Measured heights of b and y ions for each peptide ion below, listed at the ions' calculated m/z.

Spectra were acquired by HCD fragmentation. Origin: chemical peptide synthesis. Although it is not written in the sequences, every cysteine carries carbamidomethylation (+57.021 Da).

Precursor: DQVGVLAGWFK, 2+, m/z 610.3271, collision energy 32
147.113 ... 50 y1; 244.093 ... 999 b2;
294.181 ... 110 y2; 343.161 ... 100 b3;
400.183 ... 80 b4; 480.261 ... 60 y3;
499.251 ... 30 b5; 537.282 ... 150 y4;
608.319 ... 180 y5; 721.403 ... 300 y6;
820.472 ... 80 y7; 877.493 ... 619 y8;
976.561 ... 360 y9

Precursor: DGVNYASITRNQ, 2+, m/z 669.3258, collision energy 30
147.076 ... 140 y1; 173.056 ... 80 b2;
261.119 ... 70 y2; 272.124 ... 290 b3;
386.167 ... 180 b4; 417.220 ... 140 y3;
518.268 ... 410 y4; 549.230 ... 160 b5;
596.291 ... 10 b11++; 620.267 ... 60 b6;
631.352 ... 230 y5; 707.299 ... 20 b7;
718.384 ... 899 y6; 789.421 ... 999 y7;
952.485 ... 400 y8; 1066.528 ... 380 y9;
1077.532 ... 90 b10; 1191.575 ... 30 b11

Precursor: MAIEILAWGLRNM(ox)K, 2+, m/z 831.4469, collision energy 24
147.113 ... 90 y1; 203.085 ... 140 b2;
294.148 ... 90 y2; 316.169 ... 70 b3;
445.212 ... 609 b4; 558.296 ... 480 b5;
564.292 ... 240 y4; 671.380 ... 360 b6;
673.866 ... 320 y11++; 730.408 ... 280 y12++;
734.398 ... 859 y6; 742.417 ... 619 b7;
920.477 ... 999 y7; 928.496 ... 140 b8;
991.514 ... 769 y8; 1104.598 ... 779 y9;
1217.682 ... 130 y10; 1254.703 ... 120 b11

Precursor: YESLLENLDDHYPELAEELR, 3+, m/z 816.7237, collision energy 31
175.119 ... 180 y1; 288.203 ... 170 y2;
293.113 ... 470 b2; 380.145 ... 170 b3;
417.246 ... 70 y3; 493.229 ... 40 b4;
546.288 ... 50 y4; 617.325 ... 140 y5;
628.817 ... 50 y10++; 686.331 ... 30 y11++;
730.409 ... 130 y6; 800.386 ... 80 y13++;
849.399 ... 30 b7; 857.408 ... 180 y14++;
921.929 ... 250 y15++; 956.505 ... 999 y8;
978.471 ... 270 y16++; 1035.013 ... 70 y17++;
1078.529 ... 290 y18++; 1119.568 ... 290 y9;
1143.050 ... 50 y19++; 1256.627 ... 100 y10;
1371.654 ... 90 y11; 1486.681 ... 100 y12

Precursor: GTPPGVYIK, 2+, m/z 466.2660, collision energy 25
147.113 ... 10 y1; 159.076 ... 50 b2;
338.705 ... 30 y6++; 387.231 ... 999 y7++;
676.403 ... 110 y6; 773.456 ... 160 y7

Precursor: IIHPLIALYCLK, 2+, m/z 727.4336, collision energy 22
147.113 ... 20 y1; 227.175 ... 30 b2;
364.234 ... 849 b3; 420.228 ... 30 y3;
545.820 ... 60 y9++; 583.291 ... 30 y4;
614.350 ... 999 y10++; 670.892 ... 40 y11++;
687.455 ... 40 b6; 696.375 ... 20 y5;
758.492 ... 10 b7; 767.412 ... 60 y6;
871.576 ... 20 b8; 880.496 ... 40 y7;
993.580 ... 40 y8; 1034.640 ... 10 b9;
1090.633 ... 859 y9; 1194.670 ... 20 b10;
1227.692 ... 40 y10

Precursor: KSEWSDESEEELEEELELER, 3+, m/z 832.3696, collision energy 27
175.119 ... 210 y1; 304.162 ... 280 y2;
417.246 ... 450 y3; 531.256 ... 90 b4;
546.288 ... 709 y4; 604.241 ... 160 b10++;
618.288 ... 70 b5; 659.372 ... 739 y5;
668.762 ... 400 b11++; 788.415 ... 559 y6;
789.826 ... 100 b13++; 854.347 ... 140 b14++;
862.358 ... 120 b7; 917.457 ... 959 y7;
918.868 ... 120 b15++; 949.390 ... 100 b8;
1046.500 ... 999 y8; 1078.432 ... 280 b9;
1159.584 ... 290 y9; 1207.475 ... 320 b10;
1288.627 ... 80 y10; 1336.518 ... 689 b11;
1417.669 ... 90 y11; 1449.602 ... 240 b12

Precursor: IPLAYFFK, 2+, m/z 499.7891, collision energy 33
147.113 ... 110 y1; 211.144 ... 250 b2;
294.181 ... 160 y2; 441.250 ... 170 y3;
443.247 ... 999 y7++; 604.313 ... 160 y4;
675.350 ... 629 y5; 788.434 ... 519 y6;
885.487 ... 390 y7

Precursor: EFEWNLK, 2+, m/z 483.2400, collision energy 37
147.113 ... 999 y1; 260.197 ... 905 y2;
277.118 ... 125 b2; 374.240 ... 968 y3;
560.319 ... 905 y4; 689.362 ... 531 y5

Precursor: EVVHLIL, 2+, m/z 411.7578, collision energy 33
132.102 ... 999 y1; 229.118 ... 71 b2;
245.186 ... 48 y2; 465.246 ... 404 b4;
495.329 ... 48 y4; 578.330 ... 357 b5;
594.397 ... 48 y5

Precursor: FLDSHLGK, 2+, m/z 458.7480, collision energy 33
147.113 ... 100 y1; 204.134 ... 110 y2;
261.160 ... 110 b2; 271.158 ... 10 y5++;
317.218 ... 170 y3; 328.672 ... 10 y6++;
385.214 ... 60 y7++; 454.277 ... 120 y4;
541.309 ... 290 y5; 600.278 ... 30 b5;
656.336 ... 999 y6; 713.362 ... 20 b6;
769.420 ... 410 y7

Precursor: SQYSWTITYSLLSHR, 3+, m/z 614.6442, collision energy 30
175.119 ... 110 y1; 216.098 ... 999 b2;
256.651 ... 10 y4++; 312.178 ... 80 y2;
313.193 ... 10 y5++; 356.709 ... 30 y6++;
379.161 ... 90 b3; 399.210 ... 320 y3;
438.240 ... 50 y7++; 466.193 ... 20 b4;
488.764 ... 80 y8++; 512.294 ... 300 y4;
545.306 ... 100 y9++; 595.830 ... 210 y10++;
625.378 ... 210 y5; 688.870 ... 210 y11++;
712.410 ... 509 y6; 732.386 ... 240 y12++;
813.917 ... 360 y13++; 875.473 ... 480 y7;
967.452 ... 10 b8; 976.521 ... 979 y8;
1089.605 ... 340 y9; 1190.653 ... 270 y10;
1376.732 ... 20 y11